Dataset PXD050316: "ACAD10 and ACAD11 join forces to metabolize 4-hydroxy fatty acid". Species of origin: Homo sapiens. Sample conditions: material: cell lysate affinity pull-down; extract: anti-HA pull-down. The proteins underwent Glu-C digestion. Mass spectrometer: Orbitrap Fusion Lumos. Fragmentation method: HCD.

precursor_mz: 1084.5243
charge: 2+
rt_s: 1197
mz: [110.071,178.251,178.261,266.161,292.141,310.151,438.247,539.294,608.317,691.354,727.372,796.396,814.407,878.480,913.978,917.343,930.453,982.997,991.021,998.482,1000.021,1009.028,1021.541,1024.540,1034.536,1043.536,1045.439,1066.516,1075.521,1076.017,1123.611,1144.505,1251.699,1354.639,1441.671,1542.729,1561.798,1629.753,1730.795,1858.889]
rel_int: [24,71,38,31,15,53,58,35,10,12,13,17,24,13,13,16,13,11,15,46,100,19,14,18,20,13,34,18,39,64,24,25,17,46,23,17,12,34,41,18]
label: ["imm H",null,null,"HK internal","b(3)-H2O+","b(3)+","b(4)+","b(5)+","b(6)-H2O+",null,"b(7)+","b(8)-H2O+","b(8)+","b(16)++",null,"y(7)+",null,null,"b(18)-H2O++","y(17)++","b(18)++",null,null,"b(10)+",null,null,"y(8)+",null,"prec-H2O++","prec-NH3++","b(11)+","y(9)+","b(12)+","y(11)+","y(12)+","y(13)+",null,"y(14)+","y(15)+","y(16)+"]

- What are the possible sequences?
  1) ATHKTSTSPIVKSFNRNEC(+47.98) 90%